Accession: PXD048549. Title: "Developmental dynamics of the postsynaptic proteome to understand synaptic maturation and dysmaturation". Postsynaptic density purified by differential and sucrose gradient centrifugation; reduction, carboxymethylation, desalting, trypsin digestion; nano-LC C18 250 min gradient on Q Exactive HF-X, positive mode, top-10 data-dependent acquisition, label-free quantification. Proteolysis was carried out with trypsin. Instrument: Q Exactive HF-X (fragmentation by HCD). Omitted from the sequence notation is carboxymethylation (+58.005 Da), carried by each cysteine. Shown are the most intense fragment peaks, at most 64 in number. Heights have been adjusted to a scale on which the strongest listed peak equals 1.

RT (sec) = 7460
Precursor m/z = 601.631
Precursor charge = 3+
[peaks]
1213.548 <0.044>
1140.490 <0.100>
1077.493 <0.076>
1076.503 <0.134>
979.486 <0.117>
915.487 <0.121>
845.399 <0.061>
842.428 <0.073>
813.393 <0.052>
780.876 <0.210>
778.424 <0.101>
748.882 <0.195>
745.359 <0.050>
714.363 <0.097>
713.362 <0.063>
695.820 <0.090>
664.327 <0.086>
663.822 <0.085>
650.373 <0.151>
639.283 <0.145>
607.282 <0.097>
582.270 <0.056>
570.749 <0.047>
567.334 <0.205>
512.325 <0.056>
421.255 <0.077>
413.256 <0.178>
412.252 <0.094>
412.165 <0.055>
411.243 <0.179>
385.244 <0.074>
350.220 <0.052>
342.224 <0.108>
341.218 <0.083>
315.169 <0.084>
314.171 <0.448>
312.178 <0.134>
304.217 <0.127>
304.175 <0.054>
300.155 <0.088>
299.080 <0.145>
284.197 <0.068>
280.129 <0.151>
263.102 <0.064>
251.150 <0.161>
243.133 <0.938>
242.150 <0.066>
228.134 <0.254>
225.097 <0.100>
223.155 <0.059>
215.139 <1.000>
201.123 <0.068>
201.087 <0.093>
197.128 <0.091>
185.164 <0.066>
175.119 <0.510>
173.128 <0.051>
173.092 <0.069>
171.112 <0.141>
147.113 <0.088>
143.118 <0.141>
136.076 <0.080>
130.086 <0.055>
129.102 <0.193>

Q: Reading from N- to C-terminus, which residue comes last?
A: The residue is arginine (R).

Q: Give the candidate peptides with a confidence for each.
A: LEAVLHCHQM[+15.9949]GVVHR
P(correct): 0.99

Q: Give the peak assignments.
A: a_2 = 215.139, b_2 = 243.133, y_1 = 175.119, b_3 = 314.171, y_13^2+ = 780.876, y_5 = 567.334, y_13-CH4SO^2+ = 748.882, y_3 = 411.243, internal LH = 251.150, y_6-CH4SO = 650.373, y_10^2+ = 639.283, internal HC = 299.080, internal AV = 171.112, internal AV-CO = 143.118, y_9-CH4SO = 1076.503, y_2 = 312.178, y_8-CH4SO = 915.487, y_8 = 979.486, y_9 = 1140.490, y_10-CH4SO^2+ = 607.282, y_6 = 714.363, internal EA = 201.087, y_11^2+ = 695.820, internal EAV = 300.155, y_11-CH4SO^2+ 13C = 664.327, y_11-CH4SO^2+ = 663.822, internal AVLH = 421.255, y_7 = 842.428, internal EA-CO = 173.092, internal AVL = 284.197, y_12-CH4SO^2+ = 713.362, y_14^2+ = 845.399, internal LH-CO = 223.155, internal LHC = 412.165, internal VLH = 350.220, y_12^2+ = 745.359, y_9^2+ = 570.749

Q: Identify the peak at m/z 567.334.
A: The peak at m/z 567.334 is the ion y_5, which here means the last 5 residues (GVVHR), charge 1+.

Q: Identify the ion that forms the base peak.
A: m/z 215.139 is due to a_2, that is, the first 2 residues (LE), charge 1+, minus CO.